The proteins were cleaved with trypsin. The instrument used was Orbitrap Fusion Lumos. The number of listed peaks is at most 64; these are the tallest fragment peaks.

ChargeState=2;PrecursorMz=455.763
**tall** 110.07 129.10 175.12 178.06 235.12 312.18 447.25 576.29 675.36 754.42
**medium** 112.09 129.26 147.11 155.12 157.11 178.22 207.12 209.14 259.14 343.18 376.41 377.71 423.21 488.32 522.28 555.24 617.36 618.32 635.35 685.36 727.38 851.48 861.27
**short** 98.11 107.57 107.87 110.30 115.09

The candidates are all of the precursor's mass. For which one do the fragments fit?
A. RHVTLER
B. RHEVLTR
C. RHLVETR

B
Series b and y, matched ions: 4 for A, 7 for B and 4 for C.

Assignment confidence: 99%
Fragment ions: {"immonium H": 110.07, "immonium R-NH3": 112.09, "y(1)-H2O": 157.11, "y(1)": 175.12, "y(2)-NH3": 259.14, "y(6) 2+": 377.71, "b(3)": 423.21, "precursor-NH3 2+": 447.25, "y(4)": 488.32, "b(4)": 522.28, "y(5)": 617.36, "y(6)": 754.42}